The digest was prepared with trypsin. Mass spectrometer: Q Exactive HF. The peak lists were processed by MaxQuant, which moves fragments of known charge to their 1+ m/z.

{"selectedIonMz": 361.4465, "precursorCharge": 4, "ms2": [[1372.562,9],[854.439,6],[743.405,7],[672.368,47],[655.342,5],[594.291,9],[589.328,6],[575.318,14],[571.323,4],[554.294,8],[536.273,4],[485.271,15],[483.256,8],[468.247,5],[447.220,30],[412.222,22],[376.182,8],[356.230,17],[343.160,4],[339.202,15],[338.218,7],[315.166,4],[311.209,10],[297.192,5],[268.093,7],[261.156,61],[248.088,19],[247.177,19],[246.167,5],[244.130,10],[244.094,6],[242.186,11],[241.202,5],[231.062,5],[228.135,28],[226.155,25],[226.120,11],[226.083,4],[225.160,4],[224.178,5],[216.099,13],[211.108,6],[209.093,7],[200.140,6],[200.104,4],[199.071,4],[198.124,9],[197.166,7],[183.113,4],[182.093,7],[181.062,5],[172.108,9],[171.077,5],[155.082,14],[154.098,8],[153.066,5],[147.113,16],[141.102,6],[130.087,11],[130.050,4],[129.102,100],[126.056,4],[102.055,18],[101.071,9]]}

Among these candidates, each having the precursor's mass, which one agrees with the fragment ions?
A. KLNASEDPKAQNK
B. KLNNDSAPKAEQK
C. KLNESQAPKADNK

C, i.e. KLNESQAPKADNK.

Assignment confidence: 0.99
Assignments: 101.071 (immonium Q); 102.055 (immonium E); 129.102 (y1-H2O); 130.087 (y1-NH3); 147.113 (y1); 224.178 (b2-H2O); 225.160 (b2-NH3); 242.186 (b2); 244.130 (y2-NH3); 261.156 (y2); 297.192 (internal APK); 315.166 (internal KAD); 338.218 (b3-H2O); 339.202 (b3-NH3); 356.230 (b3); 376.182 (y3); 412.222 (internal PKAD); 447.220 (y4); 468.247 (b4-NH3); 485.271 (b4); 554.294 (b5-H2O); 575.318 (y5); 655.342 (y6-NH3); 672.368 (y6); 743.405 (y7); 854.439 (y8-NH3)